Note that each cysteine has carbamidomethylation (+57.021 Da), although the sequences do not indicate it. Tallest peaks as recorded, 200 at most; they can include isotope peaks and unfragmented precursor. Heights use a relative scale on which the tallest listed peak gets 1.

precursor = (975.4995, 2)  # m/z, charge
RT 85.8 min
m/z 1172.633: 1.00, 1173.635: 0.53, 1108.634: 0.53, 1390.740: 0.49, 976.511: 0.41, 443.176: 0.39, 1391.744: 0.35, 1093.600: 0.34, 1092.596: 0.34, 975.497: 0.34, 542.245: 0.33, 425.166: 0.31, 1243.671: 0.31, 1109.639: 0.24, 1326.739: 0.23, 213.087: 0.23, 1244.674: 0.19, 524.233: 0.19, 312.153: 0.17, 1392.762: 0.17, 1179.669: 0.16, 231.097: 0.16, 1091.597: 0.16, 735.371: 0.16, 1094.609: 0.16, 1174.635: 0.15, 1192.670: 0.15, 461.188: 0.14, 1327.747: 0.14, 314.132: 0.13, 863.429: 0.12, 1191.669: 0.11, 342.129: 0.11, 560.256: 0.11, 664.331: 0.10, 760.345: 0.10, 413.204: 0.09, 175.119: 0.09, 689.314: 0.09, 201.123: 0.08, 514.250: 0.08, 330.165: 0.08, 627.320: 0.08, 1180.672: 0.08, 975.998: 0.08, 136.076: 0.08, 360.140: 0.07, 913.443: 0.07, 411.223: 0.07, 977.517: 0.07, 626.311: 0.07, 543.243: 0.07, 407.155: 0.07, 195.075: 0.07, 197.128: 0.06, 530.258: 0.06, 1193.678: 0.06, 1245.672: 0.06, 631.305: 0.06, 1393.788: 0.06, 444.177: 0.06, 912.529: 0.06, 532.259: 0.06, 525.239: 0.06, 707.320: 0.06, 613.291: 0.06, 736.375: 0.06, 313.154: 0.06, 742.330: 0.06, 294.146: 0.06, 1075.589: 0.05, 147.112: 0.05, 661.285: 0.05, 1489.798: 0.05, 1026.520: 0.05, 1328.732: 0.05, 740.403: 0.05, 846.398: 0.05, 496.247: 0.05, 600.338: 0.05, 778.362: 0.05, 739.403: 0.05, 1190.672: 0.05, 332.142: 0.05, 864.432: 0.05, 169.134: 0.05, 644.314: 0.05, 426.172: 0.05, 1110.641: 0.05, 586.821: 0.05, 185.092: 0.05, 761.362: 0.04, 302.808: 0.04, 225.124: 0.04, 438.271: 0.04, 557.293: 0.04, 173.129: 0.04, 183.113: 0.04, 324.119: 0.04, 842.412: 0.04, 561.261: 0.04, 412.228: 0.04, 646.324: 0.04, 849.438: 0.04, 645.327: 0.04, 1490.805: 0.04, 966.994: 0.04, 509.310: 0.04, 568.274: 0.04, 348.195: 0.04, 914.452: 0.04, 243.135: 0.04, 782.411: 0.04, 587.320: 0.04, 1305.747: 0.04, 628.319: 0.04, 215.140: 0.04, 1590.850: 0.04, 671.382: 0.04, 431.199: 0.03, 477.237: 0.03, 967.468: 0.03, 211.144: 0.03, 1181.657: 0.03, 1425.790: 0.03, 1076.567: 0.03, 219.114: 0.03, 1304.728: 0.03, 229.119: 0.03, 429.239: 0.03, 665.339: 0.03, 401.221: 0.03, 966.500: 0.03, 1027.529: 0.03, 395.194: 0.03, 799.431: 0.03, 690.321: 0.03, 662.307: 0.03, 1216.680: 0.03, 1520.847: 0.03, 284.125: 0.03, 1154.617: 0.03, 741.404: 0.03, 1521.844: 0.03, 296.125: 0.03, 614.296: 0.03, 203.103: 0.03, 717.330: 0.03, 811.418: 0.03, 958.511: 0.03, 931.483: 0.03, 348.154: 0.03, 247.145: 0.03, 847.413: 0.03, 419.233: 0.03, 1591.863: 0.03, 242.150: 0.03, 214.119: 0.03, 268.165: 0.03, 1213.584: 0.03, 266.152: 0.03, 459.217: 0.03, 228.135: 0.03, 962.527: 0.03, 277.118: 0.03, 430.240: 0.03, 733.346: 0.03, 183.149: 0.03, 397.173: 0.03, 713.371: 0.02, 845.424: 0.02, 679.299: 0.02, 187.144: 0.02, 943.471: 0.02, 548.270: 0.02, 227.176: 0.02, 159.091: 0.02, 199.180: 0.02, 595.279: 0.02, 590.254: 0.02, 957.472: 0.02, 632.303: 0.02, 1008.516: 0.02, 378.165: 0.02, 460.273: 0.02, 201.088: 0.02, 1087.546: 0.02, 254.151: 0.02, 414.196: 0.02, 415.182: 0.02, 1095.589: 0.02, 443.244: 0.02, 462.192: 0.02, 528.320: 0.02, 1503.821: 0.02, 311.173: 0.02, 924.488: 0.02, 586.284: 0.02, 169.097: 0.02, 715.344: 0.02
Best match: ETETVFAPVIQAGM[+15.9949]EALK
Confidence: near certain
Modifications: oxidation on M14
Molecular formula: C86H140N20O29S
Explained intensity: 58%
Protein's organism: Mus musculus
Order not fixed by the main ion series: E1-T2, V9-I10, G13-M14, E15-L17
Peak labels: 147.11 = y(1) | 169.10 = int. AP | 169.13 = int. PV-28 | 173.13 = int. TV-28 | 183.11 = int. TV-18 | 197.13 = int. PV | 201.09 = int. EA | 201.12 = int. TV | 203.10 = a(2) | 213.09 = b(2)-18 | 219.11 = int. FA | 231.10 = b(2) | 242.15 = int. IQ | 247.15 = int. VF | 268.17 = int. APV | 312.15 = int. ETV-18 | 313.15 = int. ETV-18 13C | 330.17 = int. ETV | 332.14 = a(3) | 342.13 = b(3)-18 | 360.14 = b(3) | 438.27 = int. PVIQ | 443.18 = b(4)-18 | 444.18 = b(4)-18 13C | 460.27 = y(4) | 461.19 = b(4) | 462.19 = b(4) 13C | 477.24 = int. ETVF | 509.31 = int. PVIQA | 532.26 = a(5) | 542.25 = b(5)-18 | 543.24 = b(5)-18 13C | 560.26 = b(5) | 561.26 = b(5) 13C | 586.82 = y(11)^2 | 587.32 = y(11)^2 13C | 600.34 = y(6)-64 | 646.32 = y(6)-18 | 664.33 = y(6) | 665.34 = y(6) 13C | 689.31 = b(6)-18 | 690.32 = b(6)-18 13C | 707.32 = b(6) | 735.37 = y(7) | 736.38 = y(7) 13C | 760.35 = b(7)-18 | 778.36 = b(7) | 799.43 = y(8)-64 | 845.42 = y(8)-18 | 846.40 = y(8)-17 | 863.43 = y(8) | 864.43 = y(8) 13C | 958.51 = y(9)-18 | 966.50 = p-18^2 | 966.99 = p-18^2 13C | 975.50 = p^2 | 976.00 = p^2 13C | 1075.59 = y(10) | 1108.63 = y(11)-64 | 1109.64 = y(11)-64 13C | 1110.64 = y(11)-64 13C2 | 1154.62 = y(11)-18 | 1172.63 = y(11) | 1173.64 = y(11) 13C | 1174.64 = y(11) 13C2 | 1179.67 = y(12)-64 | 1180.67 = y(12)-64 13C | 1243.67 = y(12) | 1244.67 = y(12) 13C | 1245.67 = y(12) 13C2 | 1326.74 = y(13)-64 | 1327.75 = y(13)-64 13C | 1390.74 = y(13) | 1391.74 = y(13) 13C | 1489.80 = y(14) | 1490.81 = y(14) 13C | 1590.85 = y(15) | 1591.86 = y(15) 13C

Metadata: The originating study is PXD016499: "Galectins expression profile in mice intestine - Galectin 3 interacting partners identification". Derived from Mus musculus. Sample conditions: strain: C57BL/6; material: jejunum enterocytes. For digestion, trypsin was used. Fragmentation was carried out by HCD.